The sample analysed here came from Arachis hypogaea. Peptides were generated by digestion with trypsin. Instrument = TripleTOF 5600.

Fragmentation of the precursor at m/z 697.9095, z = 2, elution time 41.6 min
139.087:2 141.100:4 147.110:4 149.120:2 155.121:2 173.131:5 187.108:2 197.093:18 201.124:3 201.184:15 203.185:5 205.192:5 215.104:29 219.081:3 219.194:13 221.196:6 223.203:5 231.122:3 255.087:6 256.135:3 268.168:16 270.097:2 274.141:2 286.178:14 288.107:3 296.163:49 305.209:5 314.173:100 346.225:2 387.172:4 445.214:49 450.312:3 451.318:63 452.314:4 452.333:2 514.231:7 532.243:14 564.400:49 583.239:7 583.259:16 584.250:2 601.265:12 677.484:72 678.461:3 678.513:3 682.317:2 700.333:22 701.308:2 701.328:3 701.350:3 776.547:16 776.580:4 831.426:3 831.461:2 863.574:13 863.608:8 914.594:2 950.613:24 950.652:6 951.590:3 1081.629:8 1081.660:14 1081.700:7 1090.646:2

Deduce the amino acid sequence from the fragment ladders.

The precursor's neutral mass is 1393.804 Da, given m/z 697.9095 and charge 2+.

y series from the C-terminal end, starting value H2O + H+ (19.018):
y1 451.318: +432.300 = K(+304.21)
y2 564.400: +113.082 = L/I
y3 677.484: +113.084 = L/I
y4 776.547: +99.063 = V
y5 863.574: +87.027 = S
y6 950.613: +87.039 = S
y7 1081.660: +131.047 = M
What remains between the final y ion and the whole peptide (MH+)? 313.15 = a gap that this step does not resolve

We read the b series from the N-terminus, starting from a proton (1.007):
b2 215.104: +214.097 = a gap consistent with D + V
b3 314.173: +99.069 = V
b4 445.214: +131.041 = M
b5 532.243: +87.029 = S
b ion 831.426: +299.183 = a gap consistent with L/I + W
Final b -> MH+ less water: 545.38 = a gap consistent with K(+304.21) + L/I

Reading, N- to C-terminus: {214.097}VMSSVLLK[+304.2054] (unresolved stretches are given as masses). Any L could be I.

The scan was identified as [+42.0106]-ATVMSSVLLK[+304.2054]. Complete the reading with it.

[+42.0106]-AT accounts for the 214.097 gap (calc. 214.095).
The whole peptide comes to 1393.816 Da, against 1393.804 measured.

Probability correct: 99%
Assignments: y1 (451.318), y2 (564.400), y3 (677.484), y4 (776.547), y5 (863.574), y6 (950.613), y7 (1081.660), b2 (215.104), b3 (314.173), b4 (445.214), b5 (532.243), b8 (831.426), b2-18 (197.093), b3-18 (296.163), b5-18 (514.231), b6-18 (601.265), b7-18 (700.333), a2 (187.108), a3 (286.178), int(TV) (201.124), int(MS) (219.081), int(SSV) (274.141)